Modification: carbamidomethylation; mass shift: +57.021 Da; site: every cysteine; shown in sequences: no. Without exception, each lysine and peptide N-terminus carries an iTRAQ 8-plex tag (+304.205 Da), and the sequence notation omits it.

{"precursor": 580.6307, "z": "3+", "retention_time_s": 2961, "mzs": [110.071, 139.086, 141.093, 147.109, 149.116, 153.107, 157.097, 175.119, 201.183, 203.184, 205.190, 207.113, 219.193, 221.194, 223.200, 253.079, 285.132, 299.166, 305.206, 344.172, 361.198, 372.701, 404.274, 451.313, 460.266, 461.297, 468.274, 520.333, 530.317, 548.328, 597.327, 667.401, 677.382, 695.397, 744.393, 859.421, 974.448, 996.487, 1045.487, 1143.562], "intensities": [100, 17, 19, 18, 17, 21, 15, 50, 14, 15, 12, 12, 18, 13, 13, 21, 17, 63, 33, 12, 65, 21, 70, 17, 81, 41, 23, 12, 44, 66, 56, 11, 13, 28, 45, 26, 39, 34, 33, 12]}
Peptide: VGSFADDFHVWR
Match confidence: 0.99
Mods: only the fixed ones
Mass error: -1.8 ppm
Bond coverage: 10 of 11
Neutral mass: 1738.870 Da
Peptide ends: one end was not made by the enzyme
Order not fixed by the main ion series: V1-G2
Interpreted peaks: {"110.071": "immonium H", "175.119": "y(1)", "285.132": "int(FH)", "299.166": "y(4) 2+", "344.172": "y(2)-NH3", "361.198": "y(2)", "372.701": "y(5) 2+", "460.266": "y(3)", "461.297": "b(2)", "520.333": "a(3)", "530.317": "b(3)-H2O", "548.328": "b(3)", "597.327": "y(4)", "695.397": "b(4)", "744.393": "y(5)", "859.421": "y(6)", "974.448": "y(7)", "996.487": "b(7)", "1045.487": "y(8)", "1143.562": "b(8)"}

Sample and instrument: organism=Penaeus vannamei. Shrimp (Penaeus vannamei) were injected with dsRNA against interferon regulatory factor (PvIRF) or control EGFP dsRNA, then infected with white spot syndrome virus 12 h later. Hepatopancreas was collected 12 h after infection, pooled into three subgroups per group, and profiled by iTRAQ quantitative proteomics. Experimental condition: material: hepatopancreas; treatment: white spot syndrome virus infection; time: 12 h post infection. The protease used was trypsin. The experiment used Q Exactive HF as its mass spectrometer.